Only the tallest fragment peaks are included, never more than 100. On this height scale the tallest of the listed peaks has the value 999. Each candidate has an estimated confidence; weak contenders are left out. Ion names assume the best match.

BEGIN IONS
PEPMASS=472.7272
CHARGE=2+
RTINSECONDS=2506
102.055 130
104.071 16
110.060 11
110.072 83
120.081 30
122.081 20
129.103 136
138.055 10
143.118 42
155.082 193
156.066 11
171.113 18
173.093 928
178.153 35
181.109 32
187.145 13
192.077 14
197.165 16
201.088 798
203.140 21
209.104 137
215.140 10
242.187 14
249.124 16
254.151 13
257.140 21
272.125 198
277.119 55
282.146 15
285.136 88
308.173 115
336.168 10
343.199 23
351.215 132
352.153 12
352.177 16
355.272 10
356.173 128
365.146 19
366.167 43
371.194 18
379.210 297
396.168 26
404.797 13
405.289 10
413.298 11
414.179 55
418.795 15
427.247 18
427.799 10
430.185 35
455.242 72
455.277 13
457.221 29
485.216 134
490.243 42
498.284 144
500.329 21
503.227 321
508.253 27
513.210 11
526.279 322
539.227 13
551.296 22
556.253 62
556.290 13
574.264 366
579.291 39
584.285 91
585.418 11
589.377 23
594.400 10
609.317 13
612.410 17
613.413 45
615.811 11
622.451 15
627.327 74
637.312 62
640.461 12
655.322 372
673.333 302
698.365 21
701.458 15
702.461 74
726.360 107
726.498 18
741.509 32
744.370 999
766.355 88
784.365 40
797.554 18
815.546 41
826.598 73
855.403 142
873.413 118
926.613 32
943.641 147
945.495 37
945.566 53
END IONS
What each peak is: 366.167: y3, 503.227: y4, 574.264: y5, 673.333: y6, 744.370: y7, 873.413: y8, 201.088: b2, 272.125: b3, 371.194: b4, 579.291: b6, 726.360: b7, 855.403: b8, 485.216: y4-H2O, 556.253: y5-H2O, 655.322: y6-H2O, 173.093: a2, 343.199: a4, 551.296: a6, 698.365: a7, 143.118: internal-AV-CO, 171.113: internal-AV, 181.109: internal-AH-CO, 209.104: internal-AH, 249.124: internal-FE-CO, 257.140: internal-HF-CO, 277.119: internal-FE, 285.136: internal-HF, 308.173: internal-VAH, 356.173: internal-AHF, 379.210: internal-AVAH, 396.168: internal-HFE-H2O, 414.179: internal-HFE, 455.242: internal-VAHF, 102.055: immonium E, 110.072: immonium H, 120.081: immonium F
Potential peptides:
1. AEAVAHFEA [99%]
Modified residues: none
Elemental formula: C42H61N11O14
Monoisotopic mass: 943.4399 Da
Mass error: -0.1 ppm
Explained intensity: 71%
Backbone bonds with an ion: 8 of 8
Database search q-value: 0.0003
Organism: Homo sapiens
Neutral mass: 943.440 Da
Residues the ladder does not order: none

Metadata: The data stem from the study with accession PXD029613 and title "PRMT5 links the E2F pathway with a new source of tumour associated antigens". This sample is of Homo sapiens origin. Sample conditions: strain: HCT116; material: colon cancer cells. No protease step here; the peptides were measured undigested. For these measurements the instrument was Orbitrap Fusion Lumos.